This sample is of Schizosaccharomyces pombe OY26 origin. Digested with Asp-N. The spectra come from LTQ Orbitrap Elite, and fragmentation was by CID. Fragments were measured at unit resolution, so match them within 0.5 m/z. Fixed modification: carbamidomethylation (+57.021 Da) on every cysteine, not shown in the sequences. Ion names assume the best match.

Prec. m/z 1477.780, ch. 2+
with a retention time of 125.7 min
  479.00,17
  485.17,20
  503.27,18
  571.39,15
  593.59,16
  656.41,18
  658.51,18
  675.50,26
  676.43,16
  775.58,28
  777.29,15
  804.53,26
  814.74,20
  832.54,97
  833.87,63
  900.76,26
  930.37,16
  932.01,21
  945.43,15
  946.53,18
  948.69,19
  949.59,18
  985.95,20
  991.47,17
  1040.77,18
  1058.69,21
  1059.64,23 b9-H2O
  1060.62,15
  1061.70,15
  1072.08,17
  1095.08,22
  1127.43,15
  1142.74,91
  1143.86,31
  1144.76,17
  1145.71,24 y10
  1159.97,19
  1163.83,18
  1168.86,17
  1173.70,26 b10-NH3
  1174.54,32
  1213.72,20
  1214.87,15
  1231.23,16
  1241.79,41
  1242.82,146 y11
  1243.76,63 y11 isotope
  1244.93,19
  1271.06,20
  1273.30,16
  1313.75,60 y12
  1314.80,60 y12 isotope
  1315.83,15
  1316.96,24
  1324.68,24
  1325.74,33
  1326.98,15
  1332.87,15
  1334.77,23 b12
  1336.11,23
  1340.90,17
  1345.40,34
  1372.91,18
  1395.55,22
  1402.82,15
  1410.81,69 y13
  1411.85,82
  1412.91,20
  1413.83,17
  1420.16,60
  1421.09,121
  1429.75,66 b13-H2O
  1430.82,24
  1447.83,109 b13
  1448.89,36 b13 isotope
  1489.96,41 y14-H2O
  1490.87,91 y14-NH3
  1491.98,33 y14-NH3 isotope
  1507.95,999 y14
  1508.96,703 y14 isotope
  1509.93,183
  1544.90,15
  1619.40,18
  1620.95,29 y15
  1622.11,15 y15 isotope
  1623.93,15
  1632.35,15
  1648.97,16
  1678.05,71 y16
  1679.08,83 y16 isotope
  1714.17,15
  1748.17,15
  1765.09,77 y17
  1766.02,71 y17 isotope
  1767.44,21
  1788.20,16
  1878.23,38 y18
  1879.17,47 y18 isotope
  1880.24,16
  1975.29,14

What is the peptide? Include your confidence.
DCNLLGKFELSGIPPAPRGVPQIEVTF, high